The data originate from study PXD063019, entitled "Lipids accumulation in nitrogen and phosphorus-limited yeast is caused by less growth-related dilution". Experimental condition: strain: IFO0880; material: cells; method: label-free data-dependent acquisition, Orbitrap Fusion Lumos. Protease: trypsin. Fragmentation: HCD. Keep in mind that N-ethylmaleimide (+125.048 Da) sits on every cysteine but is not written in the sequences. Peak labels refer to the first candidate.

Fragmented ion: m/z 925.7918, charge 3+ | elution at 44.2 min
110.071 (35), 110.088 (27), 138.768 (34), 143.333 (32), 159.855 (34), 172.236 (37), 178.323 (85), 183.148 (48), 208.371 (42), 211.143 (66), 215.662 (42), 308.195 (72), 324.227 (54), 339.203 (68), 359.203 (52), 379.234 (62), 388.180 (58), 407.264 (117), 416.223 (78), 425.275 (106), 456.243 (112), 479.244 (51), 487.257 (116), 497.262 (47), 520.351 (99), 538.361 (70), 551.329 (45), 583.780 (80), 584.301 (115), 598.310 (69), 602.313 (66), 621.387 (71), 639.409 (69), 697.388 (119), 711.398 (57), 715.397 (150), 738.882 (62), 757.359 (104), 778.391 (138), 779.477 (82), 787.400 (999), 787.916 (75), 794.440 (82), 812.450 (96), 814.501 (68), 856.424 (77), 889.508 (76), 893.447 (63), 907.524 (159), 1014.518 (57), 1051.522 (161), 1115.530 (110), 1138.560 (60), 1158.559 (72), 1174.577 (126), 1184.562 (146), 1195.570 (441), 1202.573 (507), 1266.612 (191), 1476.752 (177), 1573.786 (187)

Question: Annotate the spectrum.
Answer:
* 359.203 = y3 +PSR
* 416.223 = y4 +G
* 487.257 = y5 +A
* 893.447 = y9
* 1051.522 = y11 +GT
* 1138.560 = y12 +S
* 1195.570 = y13 +G
* 1266.612 = y14 +A
* 1476.752 = y16 +PL
* 738.882 = y16^2+
* 1573.786 = y17 +P
* 787.400 = y17^2+
* 757.359 = b7
* 856.424 = b8 +V
* 479.244 = b9^2+ +T
* 1115.530 = b11 +GT
* 1202.573 = b12 +S
* 778.391 = y17-H2O^2+
* 1184.562 = b12-H2O
* 1174.577 = a12
* 183.148 = PL-CO internal
* 211.143 = PL internal
* 308.195 = PPL internal
* 339.203 = PLAG internal
* 379.234 = PPLA internal

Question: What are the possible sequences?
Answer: RAAQSQDVTGTSPPLAGSGTSYGVAGPSR
Chance of being right: 0.99

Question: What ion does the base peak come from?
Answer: The signal at m/z 787.400 is annotated y17^2+: the last 17 residues (PPLAGSGTSYGVAGPSR), charge 2+.

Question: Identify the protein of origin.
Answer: FGENESH: predicted gene_8.28 protein (FGENESH: predicted gene_8.28, A0A0K3CI63, Rhodotorula toruloides), residues 166 to 194 (shared; other genes: 2).

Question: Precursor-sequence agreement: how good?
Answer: m/z (calc) = 925.7934; error = -1.7 ppm.

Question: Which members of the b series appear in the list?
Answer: b7, b8, b9, b11 and b12.